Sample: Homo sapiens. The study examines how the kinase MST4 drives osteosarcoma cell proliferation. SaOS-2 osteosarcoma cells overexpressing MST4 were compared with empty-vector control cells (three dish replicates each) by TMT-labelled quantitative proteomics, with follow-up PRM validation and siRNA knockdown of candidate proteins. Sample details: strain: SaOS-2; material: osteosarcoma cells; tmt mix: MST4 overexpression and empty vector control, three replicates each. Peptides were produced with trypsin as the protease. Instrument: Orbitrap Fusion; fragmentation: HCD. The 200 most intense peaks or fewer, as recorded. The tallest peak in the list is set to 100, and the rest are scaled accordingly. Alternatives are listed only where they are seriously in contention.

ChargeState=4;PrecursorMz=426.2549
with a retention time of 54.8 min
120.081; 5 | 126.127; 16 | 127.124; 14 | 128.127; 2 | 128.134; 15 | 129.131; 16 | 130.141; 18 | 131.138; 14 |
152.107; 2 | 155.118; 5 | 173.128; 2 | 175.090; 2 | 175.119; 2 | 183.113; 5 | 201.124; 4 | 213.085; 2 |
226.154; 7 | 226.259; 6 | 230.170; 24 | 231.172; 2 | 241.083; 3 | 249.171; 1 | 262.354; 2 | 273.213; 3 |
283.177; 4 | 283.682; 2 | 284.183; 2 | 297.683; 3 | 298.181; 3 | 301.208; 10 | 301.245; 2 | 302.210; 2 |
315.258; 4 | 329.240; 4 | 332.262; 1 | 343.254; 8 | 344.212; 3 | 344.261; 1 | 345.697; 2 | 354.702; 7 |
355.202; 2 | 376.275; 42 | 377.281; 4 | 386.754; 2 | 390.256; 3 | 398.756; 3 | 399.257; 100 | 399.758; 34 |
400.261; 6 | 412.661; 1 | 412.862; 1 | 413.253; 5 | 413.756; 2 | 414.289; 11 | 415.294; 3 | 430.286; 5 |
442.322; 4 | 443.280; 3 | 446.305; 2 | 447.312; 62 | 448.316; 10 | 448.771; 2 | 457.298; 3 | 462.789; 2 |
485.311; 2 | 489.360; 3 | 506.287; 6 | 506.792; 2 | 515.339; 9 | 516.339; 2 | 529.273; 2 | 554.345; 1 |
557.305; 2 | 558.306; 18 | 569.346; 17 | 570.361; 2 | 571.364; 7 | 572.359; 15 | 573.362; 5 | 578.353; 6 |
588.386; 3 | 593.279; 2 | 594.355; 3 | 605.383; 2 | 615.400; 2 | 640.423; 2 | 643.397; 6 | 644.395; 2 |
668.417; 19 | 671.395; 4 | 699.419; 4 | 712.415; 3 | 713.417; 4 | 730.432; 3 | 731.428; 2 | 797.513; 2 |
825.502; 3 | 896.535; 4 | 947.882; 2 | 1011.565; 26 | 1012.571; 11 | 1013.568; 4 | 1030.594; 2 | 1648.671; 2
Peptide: [TMT6plex]-AITGAS[Dehydrated]LADIMAK[TMT6plex]
Reliability: favoured
Measured neutral mass: 1700.990 Da
Fragment matches:
tag reporter: 126.127
tag reporter: 127.124
tag reporter: 128.127
tag reporter: 128.134
tag reporter: 129.131
tag reporter: 130.141
tag reporter: 131.138
cleaved tag: 230.170
cleaved tag isotope: 231.172
a1: 273.213
b1: 301.208
b1 isotope: 302.210
y1: 376.275
y1 isotope: 377.281
b2: 414.289
b2 isotope: 415.294
y2-NH3: 430.286
y2: 447.312
y2 isotope: 448.316
b3: 515.339
b3 isotope: 516.339
b4-H2O: 554.345
b4: 572.359
b4 isotope: 573.362
y3: 578.353
a5: 615.400
b5: 643.397
b5 isotope: 644.395
b6: 712.415
b7: 825.502
b8: 896.535
b9: 1011.565
b9 isotope: 1012.571
b9 2nd isotope: 1013.568